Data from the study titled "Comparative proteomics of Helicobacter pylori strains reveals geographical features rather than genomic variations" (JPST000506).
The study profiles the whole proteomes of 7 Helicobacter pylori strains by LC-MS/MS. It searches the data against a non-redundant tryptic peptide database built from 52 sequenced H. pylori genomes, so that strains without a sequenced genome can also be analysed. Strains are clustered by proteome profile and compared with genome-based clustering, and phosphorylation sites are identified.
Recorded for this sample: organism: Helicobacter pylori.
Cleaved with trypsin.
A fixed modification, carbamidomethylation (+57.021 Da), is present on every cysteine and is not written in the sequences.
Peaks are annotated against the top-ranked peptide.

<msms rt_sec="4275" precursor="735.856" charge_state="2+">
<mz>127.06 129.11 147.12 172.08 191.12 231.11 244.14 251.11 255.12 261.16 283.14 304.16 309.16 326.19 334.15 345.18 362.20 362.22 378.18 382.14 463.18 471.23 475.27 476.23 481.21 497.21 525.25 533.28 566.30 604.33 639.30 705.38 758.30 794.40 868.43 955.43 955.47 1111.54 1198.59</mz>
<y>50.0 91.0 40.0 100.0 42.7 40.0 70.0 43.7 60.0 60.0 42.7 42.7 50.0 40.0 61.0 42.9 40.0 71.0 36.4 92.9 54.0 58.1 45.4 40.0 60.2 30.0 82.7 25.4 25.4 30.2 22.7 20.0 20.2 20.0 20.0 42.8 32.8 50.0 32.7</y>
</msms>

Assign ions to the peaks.
261.16 -> y2, 1111.54 -> y10, 475.27 -> y4, 345.18 -> y3-NH3, 362.20 -> y3, 955.47 -> y8, 1198.59 -> y11, 604.33 -> y5, 705.38 -> y6, 868.43 -> y7

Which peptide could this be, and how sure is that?
GNTSGVSYTEITNK
Assignment confidence: 0.99